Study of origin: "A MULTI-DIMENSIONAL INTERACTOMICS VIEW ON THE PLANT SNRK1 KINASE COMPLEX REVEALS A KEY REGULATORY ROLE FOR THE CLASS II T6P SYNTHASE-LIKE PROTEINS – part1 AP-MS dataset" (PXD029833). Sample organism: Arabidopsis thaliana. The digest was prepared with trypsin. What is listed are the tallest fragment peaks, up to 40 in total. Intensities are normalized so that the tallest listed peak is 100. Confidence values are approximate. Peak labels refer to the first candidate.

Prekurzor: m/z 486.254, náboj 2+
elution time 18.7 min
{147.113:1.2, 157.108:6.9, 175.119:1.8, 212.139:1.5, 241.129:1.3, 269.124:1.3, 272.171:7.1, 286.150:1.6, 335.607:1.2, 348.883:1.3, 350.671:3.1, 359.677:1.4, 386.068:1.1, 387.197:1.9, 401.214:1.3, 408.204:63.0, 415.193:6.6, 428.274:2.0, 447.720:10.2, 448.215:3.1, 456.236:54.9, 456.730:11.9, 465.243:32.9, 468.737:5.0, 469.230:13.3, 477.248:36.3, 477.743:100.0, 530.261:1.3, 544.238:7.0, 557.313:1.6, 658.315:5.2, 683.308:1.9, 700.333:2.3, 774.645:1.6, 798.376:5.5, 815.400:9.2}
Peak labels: 175.119 y1; 272.171 y2; 428.274 y3; 557.313 y4; 815.400 y6; 408.204 y6^2; 286.150 b2; 415.193 b3; 544.238 b4; 700.333 b5; 350.671 b5^2; 157.108 y1-H2O; 798.376 y6-NH3; 269.124 b2-NH3; 683.308 b5-NH3; 387.197 a3; 477.248 precursor-H2O^2; 477.743 precursor-NH3^2
Candidate: REEERPR
Certainty: 99%
Modifications: none; Molecular formula: C38H66N16O14; Backbone bonds with an ion: 6 of 6; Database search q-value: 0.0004